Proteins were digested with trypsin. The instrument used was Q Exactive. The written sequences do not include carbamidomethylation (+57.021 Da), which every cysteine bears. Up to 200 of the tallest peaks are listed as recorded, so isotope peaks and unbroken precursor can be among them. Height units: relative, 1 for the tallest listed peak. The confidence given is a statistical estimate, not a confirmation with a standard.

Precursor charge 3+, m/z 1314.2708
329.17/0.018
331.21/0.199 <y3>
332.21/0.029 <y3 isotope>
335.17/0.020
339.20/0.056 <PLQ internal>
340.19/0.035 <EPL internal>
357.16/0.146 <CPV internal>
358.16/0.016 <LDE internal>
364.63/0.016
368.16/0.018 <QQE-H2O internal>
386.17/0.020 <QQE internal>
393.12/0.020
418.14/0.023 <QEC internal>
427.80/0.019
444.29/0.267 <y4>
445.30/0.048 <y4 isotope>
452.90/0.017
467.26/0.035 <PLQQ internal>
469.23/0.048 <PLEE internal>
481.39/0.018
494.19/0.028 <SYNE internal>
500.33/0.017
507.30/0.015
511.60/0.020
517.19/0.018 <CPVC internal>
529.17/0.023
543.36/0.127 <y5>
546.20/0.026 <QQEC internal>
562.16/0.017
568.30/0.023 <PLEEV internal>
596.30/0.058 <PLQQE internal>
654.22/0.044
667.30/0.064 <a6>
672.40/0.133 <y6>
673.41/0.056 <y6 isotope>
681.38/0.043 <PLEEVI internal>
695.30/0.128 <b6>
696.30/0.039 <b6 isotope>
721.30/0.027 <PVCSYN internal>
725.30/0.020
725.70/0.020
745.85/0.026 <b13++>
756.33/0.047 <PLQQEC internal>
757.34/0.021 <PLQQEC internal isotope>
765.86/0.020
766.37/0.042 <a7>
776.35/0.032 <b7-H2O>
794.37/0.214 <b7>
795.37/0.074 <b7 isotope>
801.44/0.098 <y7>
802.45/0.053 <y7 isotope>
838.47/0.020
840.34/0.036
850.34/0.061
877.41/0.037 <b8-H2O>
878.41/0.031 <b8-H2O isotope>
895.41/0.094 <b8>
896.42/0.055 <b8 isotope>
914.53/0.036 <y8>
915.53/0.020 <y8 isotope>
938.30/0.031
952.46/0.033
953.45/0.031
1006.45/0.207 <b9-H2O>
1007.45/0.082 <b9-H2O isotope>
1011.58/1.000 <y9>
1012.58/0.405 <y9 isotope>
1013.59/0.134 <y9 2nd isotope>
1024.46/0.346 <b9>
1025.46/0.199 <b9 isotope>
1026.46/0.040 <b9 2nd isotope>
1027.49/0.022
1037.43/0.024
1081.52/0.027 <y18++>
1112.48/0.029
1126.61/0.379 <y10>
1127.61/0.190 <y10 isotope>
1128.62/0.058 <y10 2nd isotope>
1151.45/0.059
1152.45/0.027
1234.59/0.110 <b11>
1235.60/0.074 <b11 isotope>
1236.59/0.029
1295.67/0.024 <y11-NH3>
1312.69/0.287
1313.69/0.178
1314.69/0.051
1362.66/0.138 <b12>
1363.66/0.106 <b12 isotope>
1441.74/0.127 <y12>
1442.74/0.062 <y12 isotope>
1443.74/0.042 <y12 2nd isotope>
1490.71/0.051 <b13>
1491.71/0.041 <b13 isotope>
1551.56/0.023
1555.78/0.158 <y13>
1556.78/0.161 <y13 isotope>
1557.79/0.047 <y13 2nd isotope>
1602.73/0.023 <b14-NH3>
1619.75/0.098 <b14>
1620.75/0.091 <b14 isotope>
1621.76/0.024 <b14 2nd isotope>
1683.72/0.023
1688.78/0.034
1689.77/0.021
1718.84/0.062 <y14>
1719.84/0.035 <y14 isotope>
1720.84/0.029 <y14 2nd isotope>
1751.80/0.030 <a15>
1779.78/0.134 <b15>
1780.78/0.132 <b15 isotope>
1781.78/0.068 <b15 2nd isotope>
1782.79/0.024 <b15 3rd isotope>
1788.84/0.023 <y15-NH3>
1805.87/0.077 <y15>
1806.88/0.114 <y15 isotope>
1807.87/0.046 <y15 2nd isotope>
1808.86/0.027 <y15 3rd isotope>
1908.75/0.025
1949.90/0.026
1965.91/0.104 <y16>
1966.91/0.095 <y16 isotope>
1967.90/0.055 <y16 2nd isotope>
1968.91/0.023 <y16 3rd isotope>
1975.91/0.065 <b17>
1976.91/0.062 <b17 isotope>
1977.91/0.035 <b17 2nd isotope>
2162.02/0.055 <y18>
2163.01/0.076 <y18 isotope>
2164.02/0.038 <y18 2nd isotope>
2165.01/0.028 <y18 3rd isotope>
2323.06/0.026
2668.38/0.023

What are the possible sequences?
ALDEEHVTEPLQQECPVCSYNEWDPLEEVIVGR
Estimated confidence: 0.99